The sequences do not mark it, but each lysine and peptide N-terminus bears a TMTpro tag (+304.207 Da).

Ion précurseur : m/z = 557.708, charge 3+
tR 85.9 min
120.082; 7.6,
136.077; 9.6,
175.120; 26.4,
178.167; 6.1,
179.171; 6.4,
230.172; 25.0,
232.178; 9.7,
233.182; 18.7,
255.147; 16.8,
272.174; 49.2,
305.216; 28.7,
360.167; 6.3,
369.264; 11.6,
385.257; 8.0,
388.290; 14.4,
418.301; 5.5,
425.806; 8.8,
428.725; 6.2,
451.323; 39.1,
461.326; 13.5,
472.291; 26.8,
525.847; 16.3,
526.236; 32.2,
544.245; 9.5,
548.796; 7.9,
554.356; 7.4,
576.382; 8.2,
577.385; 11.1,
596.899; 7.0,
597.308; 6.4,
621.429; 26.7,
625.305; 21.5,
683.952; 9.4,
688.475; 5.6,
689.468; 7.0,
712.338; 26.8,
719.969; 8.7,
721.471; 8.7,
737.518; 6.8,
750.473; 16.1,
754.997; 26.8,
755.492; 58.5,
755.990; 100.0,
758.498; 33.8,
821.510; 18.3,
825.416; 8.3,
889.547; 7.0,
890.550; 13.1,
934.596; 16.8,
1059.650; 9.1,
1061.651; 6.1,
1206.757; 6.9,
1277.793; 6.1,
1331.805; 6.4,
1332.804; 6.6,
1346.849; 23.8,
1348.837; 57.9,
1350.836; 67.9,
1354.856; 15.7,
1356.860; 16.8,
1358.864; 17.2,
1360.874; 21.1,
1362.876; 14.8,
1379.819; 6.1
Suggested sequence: KLAEAVK [0.60] / KIAEAVK [0.35]
Precursor neutral mass: 1670.102 Da
Fragment assignments, taking the likeliest candidate:
120.082; 7.6 [?],
136.077; 9.6 [?],
175.120; 26.4 [?],
178.167; 6.1 [?],
179.171; 6.4 [?],
230.172; 25.0 [?],
232.178; 9.7 [?],
233.182; 18.7 [?],
255.147; 16.8 [?],
272.174; 49.2 [?],
305.216; 28.7 [whole tag],
360.167; 6.3 [?],
369.264; 11.6 [b1^2+],
385.257; 8.0 [?],
388.290; 14.4 [?],
418.301; 5.5 [?],
425.806; 8.8 [b2^2+],
428.725; 6.2 [?],
451.323; 39.1 [y1],
461.326; 13.5 [b3^2+],
472.291; 26.8 [?],
525.847; 16.3 [b4^2+],
526.236; 32.2 [?],
544.245; 9.5 [?],
548.796; 7.9 [?],
554.356; 7.4 [?],
576.382; 8.2 [?],
577.385; 11.1 [?],
596.899; 7.0 [?],
597.308; 6.4 [?],
621.429; 26.7 [y3],
625.305; 21.5 [?],
683.952; 9.4 [?],
688.475; 5.6 [?],
689.468; 7.0 [?],
712.338; 26.8 [?],
719.969; 8.7 [?],
721.471; 8.7 [?],
737.518; 6.8 [b1],
750.473; 16.1 [y4],
754.997; 26.8 [?],
755.492; 58.5 [?],
755.990; 100.0 [?],
758.498; 33.8 [?],
821.510; 18.3 [y5],
825.416; 8.3 [?],
889.547; 7.0 [?],
890.550; 13.1 [?],
934.596; 16.8 [y6],
1059.650; 9.1 [?],
1061.651; 6.1 [?],
1206.757; 6.9 [?],
1277.793; 6.1 [?],
1331.805; 6.4 [?],
1332.804; 6.6 [?],
1346.849; 23.8 [?],
1348.837; 57.9 [?],
1350.836; 67.9 [?],
1354.856; 15.7 [?],
1356.860; 16.8 [?],
1358.864; 17.2 [?],
1360.874; 21.1 [?],
1362.876; 14.8 [?],
1379.819; 6.1 [?]

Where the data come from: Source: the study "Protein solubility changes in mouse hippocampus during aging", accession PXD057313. Taxon: Mus musculus. The sample: run type: fraction series; material: hippocampus; fraction: 20. enzyme=trypsin. MS2 spectra: HCD, acquired on Orbitrap Exploris 480.